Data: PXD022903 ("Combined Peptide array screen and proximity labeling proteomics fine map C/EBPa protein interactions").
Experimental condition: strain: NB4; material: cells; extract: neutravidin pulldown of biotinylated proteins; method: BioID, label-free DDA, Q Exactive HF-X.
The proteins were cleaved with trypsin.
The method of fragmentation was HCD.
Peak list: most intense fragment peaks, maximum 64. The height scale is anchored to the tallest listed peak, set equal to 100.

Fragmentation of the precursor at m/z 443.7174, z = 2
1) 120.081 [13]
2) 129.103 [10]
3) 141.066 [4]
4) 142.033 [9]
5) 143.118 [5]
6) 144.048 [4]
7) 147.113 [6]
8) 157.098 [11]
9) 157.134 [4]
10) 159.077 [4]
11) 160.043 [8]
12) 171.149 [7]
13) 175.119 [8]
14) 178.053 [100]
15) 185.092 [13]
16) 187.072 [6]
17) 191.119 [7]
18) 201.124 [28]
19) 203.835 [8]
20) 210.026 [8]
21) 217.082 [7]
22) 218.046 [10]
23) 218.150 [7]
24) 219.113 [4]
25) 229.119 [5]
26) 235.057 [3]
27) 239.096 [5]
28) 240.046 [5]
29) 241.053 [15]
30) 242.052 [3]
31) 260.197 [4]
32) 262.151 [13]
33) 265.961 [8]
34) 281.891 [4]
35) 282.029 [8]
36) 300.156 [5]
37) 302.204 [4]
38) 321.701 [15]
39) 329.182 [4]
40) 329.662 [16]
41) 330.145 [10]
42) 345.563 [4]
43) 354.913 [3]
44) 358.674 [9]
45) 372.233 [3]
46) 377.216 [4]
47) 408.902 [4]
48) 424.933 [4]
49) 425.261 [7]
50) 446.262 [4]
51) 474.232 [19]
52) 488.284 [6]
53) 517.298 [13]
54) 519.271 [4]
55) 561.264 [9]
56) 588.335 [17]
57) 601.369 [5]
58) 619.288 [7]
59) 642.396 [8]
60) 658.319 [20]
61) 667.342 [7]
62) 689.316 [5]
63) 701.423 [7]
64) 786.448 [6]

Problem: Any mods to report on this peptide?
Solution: No, none.

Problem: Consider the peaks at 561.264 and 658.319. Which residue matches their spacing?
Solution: A gap of 97.055 fits proline (P), residue mass 97.053.

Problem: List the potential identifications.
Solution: DLPSPDSR - 0.95

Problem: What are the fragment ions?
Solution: 175.119 = y1, 201.124 = a2, 229.119 = b2, 262.151 = y2, 329.662 = y6++, 474.232 = y4, 561.264 = y5, 658.319 = y6

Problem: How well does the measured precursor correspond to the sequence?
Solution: Using the theoretical m/z of 443.7169, one obtains an error of +1.2 ppm.

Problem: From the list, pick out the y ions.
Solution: y1, y2, y4, y5 and y6.

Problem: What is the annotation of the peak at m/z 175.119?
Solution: It is y1 at m/z 175.119: the last residue (R), charge 1+.

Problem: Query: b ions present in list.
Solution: b2.